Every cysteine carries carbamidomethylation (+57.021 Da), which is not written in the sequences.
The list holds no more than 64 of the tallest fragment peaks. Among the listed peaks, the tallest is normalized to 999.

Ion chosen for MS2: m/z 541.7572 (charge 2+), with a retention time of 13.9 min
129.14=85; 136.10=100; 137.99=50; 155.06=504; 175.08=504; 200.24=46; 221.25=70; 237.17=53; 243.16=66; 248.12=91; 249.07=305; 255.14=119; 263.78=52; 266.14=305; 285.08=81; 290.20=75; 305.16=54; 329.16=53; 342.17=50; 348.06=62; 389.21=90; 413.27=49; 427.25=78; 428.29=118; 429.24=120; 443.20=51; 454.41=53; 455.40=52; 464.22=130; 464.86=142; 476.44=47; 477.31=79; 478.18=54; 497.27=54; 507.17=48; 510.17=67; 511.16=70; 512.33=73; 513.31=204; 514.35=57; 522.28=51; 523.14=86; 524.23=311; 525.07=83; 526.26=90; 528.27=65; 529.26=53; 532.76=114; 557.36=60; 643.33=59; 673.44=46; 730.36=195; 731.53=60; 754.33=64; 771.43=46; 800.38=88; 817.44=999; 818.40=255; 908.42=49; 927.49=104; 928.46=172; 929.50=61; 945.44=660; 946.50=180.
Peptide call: HQSGFHVDR [0.99]
Mods: none
Elemental formula: C46H67N17O14
Matched intensity: 56%
Bonds covered: 8 of 8
From protein: Isoleucine--tRNA ligase, cytoplasmic (IARS1, P41252)
Protein positions: 73-81
Protein's organism: Homo sapiens
Precursor neutral mass: 1081.500 Da
Cleavage: one end was not made by the enzyme
Order taken from the database: none
Explained peaks:
129.14=85 (?); 136.10=100 (?); 137.99=50 (?); 155.06=504 (?); 175.08=504 (y(1)); 200.24=46 (?); 221.25=70 (?); 237.17=53 (?); 243.16=66 (?); 248.12=91 (b(2)-H2O); 249.07=305 (b(2)-NH3); 255.14=119 (?); 263.78=52 (y(4)++); 266.14=305 (b(2)); 285.08=81 (?); 290.20=75 (y(2)); 305.16=54 (?); 329.16=53 (?); 342.17=50 (?); 348.06=62 (?); 389.21=90 (y(3)); 413.27=49 (?); 427.25=78 (?); 428.29=118 (?); 429.24=120 (?); 443.20=51 (?); 454.41=53 (?); 455.40=52 (?); 464.22=130 (y(8)-H2O++); 464.86=142 (?); 476.44=47 (?); 477.31=79 (?); 478.18=54 (?); 497.27=54 (?); 507.17=48 (?); 510.17=67 (?); 511.16=70 (?); 512.33=73 (?); 513.31=204 (?); 514.35=57 (?); 522.28=51 (?); 523.14=86 (?); 524.23=311 (?); 525.07=83 (?); 526.26=90 (y(4)); 528.27=65 (?); 529.26=53 (?); 532.76=114 (parent-H2O++); 557.36=60 (b(5)); 643.33=59 (?); 673.44=46 (y(5)); 730.36=195 (y(6)); 731.53=60 (y(6) isotope); 754.33=64 (?); 771.43=46 (?); 800.38=88 (y(7)-NH3); 817.44=999 (y(7)); 818.40=255 (y(7) isotope); 908.42=49 (b(8)); 927.49=104 (y(8)-H2O); 928.46=172 (y(8)-NH3); 929.50=61 (y(8)-NH3 isotope); 945.44=660 (y(8)); 946.50=180 (y(8) isotope).

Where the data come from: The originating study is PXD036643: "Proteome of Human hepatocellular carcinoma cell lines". The biological material was derived from Homo sapiens. Proteomic profiling of nine commonly used hepatocellular carcinoma cell lines, with each cell line's digest fractionated by high-pH reversed-phase chromatography into six fractions and analysed by data-dependent LC-MS/MS. The aim is a proteome overview of the cell lines and a spectral library for DIA quantification. The runs here are the six fractions of one replicate of the HCCLM3 cell line. The peptides result from digestion with trypsin. The peptide ions were fragmented by HCD; the mass spectrometer was Q Exactive HF. Fragment masses are of low resolution, good to about 0.5 m/z.